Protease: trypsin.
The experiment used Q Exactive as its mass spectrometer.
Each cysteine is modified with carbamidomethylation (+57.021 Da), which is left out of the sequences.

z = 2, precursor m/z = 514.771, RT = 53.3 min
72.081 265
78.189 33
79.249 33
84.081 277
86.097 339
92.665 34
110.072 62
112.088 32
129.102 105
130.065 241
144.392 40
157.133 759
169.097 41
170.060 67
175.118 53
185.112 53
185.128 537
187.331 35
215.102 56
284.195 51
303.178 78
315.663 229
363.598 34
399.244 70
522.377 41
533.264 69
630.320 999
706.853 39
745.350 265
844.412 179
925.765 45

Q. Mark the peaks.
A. 175.118 is y1 +R, 303.178 is y2 +Q, 533.264 is y4 +TE, 630.320 is y5 +P, 315.663 is y5 2+, 745.350 is y6 +D, 844.412 is y7 +V, 185.128 is b2 +AL, 284.195 is b3 +V, 157.133 is a2, 215.102 is int. VD, 72.081 is imm V, 86.097 is imm L/I, 112.088 is imm R-NH3

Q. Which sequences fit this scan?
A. ALVDPTEQR [very high]

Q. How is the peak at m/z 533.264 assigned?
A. It is y4 at m/z 533.264: the last 4 residues (TEQR), charge 1+.

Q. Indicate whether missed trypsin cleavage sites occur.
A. Missed sites: 0.

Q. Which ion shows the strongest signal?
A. m/z 630.320 is identified as y5, representing the last 5 residues (PTEQR), charge 1+.